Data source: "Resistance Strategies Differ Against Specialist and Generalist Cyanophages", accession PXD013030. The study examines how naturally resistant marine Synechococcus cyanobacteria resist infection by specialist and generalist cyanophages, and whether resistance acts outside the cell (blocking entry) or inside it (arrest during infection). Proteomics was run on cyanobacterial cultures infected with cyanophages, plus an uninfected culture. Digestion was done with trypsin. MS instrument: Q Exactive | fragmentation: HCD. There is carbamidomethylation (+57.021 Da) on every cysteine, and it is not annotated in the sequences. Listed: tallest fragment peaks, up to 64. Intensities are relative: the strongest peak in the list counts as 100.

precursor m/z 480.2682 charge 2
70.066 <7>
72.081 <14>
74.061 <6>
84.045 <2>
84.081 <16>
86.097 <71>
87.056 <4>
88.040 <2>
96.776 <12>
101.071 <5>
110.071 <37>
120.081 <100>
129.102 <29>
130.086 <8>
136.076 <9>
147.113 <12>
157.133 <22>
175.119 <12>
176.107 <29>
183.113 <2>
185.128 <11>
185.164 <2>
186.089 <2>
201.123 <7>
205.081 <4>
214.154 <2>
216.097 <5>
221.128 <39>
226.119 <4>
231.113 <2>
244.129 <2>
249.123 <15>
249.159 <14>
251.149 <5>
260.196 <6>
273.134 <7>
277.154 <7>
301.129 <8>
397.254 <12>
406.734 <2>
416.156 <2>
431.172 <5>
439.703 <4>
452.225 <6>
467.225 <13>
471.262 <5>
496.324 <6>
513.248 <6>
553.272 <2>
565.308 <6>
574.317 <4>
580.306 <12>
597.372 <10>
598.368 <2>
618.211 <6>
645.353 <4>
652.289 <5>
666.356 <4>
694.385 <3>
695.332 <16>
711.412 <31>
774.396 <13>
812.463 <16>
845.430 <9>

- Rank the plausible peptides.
  FTNTVHIK
Est. probability: 99%

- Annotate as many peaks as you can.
  imm(V) (72.081), imm(T) (74.061), imm(K-NH3) (84.081), imm(L/I) (86.097), imm(N) (87.056), imm(H) (110.071), imm(F) (120.081), y1-H2O+ (129.102), y1-NH3+ (130.086), y1+ (147.113), internal-TV-H2O (183.113), internal-TV (201.123), internal-TN (216.097), a2+ (221.128), b2-H2O+ (231.113), b2+ (249.123), internal-HI (251.149), y2+ (260.196), y3+ (397.254), y7++ (406.734), internal-NTVH (452.225), precursor-H2O++ (471.262), y4+ (496.324), y5+ (597.372), y6-NH3+ (694.385), y6+ (711.412), y7+ (812.463)

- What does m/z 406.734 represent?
  That's y7++ at m/z 406.734, in other words the last 7 residues (TNTVHIK), charge 2+.